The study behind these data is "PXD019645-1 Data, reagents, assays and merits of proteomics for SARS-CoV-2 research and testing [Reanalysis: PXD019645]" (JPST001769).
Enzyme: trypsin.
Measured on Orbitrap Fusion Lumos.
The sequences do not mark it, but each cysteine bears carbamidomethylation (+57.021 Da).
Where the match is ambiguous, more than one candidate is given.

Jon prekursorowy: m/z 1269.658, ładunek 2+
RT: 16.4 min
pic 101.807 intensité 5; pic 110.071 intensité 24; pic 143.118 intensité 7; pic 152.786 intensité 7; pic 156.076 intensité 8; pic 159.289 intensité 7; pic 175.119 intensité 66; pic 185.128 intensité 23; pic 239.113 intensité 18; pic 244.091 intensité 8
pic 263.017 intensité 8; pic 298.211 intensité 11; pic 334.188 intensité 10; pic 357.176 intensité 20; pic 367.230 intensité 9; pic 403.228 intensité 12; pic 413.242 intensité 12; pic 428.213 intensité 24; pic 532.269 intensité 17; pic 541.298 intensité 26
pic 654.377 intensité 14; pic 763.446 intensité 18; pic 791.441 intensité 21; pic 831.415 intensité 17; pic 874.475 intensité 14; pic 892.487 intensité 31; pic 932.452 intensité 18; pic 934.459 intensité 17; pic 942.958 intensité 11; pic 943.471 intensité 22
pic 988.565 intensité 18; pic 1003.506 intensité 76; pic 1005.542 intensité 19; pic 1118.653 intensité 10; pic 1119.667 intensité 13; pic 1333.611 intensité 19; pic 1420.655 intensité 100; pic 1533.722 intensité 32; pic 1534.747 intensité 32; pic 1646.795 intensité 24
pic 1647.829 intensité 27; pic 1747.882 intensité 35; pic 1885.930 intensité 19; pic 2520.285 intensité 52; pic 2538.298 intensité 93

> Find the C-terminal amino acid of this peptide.
R (arginine).

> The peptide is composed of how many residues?
23 residues in total.

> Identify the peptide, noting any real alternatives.
ALLDQLHTLLSNTDATGLEEIDR - 99%

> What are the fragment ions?
Imm-H at 110.07, y(1) at 175.12, b(2) at 185.13, internal HT at 239.11, internal DQ at 244.09, b(3) at 298.21, internal LDQ at 357.18, y(3) at 403.23, b(4) at 413.24, y(4) at 532.27, b(5) at 541.30, b(6) at 654.38, a(7) at 763.45, b(7) at 791.44, y(7) at 831.42, b(8)-18 at 874.48, b(8) at 892.49, y(8) at 932.45, y(17)-17^2 at 934.46, y(17)^2 at 942.96, b(9)-17 at 988.57, y(9) at 1003.51, b(10) at 1118.65, y(12) at 1333.61, y(13) at 1420.66, y(14) at 1533.72, y(15) at 1646.80, y(16) at 1747.88, precursor at 2538.30

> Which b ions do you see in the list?
b2, b3, b4, b5, b6, b7, b8 and b10.

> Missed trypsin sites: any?
Count: 0.

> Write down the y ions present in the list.
y1, y3, y4, y7, y8, y9, y12, y13, y14, y15, y16 and y17.